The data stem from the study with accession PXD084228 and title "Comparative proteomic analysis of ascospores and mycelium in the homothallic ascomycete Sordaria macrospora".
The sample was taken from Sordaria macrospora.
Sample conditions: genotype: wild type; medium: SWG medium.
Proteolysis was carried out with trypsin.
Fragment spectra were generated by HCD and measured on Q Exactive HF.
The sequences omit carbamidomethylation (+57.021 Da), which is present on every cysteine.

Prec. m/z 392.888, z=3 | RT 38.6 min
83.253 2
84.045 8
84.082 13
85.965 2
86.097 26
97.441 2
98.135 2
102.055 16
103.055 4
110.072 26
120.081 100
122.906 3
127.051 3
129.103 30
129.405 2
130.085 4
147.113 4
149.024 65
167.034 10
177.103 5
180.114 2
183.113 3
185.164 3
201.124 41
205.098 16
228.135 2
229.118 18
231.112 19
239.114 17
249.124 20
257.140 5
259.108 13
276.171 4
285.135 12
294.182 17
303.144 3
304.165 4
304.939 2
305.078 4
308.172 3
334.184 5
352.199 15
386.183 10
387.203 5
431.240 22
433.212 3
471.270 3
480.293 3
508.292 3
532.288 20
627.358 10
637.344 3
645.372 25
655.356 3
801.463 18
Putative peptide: VEFGVLTHFK
Reliability: confident, 99%
Chemical formula: C57H85N13O14
Explained intensity: 68%
Cleavages seen: 7 of 9
Labelled peaks:
84.045 → imm. E-18
84.082 → imm. K-17
86.097 → imm. L/I
102.055 → imm. E
110.072 → imm. H
120.081 → imm. F
129.103 → y(1)-18
130.085 → y(1)-17
147.113 → y(1)
177.103 → FG-28 internal
201.124 → a(2)
205.098 → FG internal
229.118 → b(2)
239.114 → TH internal
257.140 → HF-28 internal
276.171 → y(2)-18
285.135 → HF internal
294.182 → y(2)
304.165 → FGV internal
352.199 → LTH internal
386.183 → THF internal
431.240 → y(3)
433.212 → b(4)
532.288 → y(4)
627.358 → b(6)-18
801.463 → y(7)